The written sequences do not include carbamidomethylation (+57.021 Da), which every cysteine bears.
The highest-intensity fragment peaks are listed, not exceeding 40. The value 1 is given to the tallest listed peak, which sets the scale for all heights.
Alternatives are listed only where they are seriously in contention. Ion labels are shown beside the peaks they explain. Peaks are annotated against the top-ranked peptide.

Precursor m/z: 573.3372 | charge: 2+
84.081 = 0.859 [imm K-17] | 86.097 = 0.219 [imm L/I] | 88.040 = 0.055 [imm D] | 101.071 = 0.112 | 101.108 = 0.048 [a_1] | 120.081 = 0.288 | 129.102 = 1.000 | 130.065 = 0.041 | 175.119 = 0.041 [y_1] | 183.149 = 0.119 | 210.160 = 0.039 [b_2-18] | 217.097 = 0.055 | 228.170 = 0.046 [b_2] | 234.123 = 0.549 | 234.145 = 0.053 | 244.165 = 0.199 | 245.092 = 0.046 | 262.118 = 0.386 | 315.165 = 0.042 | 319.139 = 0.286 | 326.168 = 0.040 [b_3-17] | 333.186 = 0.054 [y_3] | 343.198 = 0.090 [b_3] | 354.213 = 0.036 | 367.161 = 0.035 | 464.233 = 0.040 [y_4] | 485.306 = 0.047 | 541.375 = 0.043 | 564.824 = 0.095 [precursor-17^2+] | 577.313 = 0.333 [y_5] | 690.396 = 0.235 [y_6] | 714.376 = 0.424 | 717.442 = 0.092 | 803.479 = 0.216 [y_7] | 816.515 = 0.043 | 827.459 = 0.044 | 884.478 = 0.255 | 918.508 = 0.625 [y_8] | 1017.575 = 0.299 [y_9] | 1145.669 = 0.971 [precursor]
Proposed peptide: KVDLIIMGTR
Confidence: 0.99
Mods: none
Formula: C50H92N14O14S
Precursor mass error: -3.5 ppm
Share of listed intensity explained: 51%
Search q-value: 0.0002
From protein: UspA domain-containing protein (NEMVEDRAFT_v1g242155, A7S1B4)
Protein positions: 113-122
Species: Nematostella vectensis
Neutral mass: 1144.660 Da

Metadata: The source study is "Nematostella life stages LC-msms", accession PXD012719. This one is from Nematostella vectensis. The sample was digested using trypsin. The spectra were recorded on Q Exactive. Charge deconvolution was applied to those fragments whose charge was readable.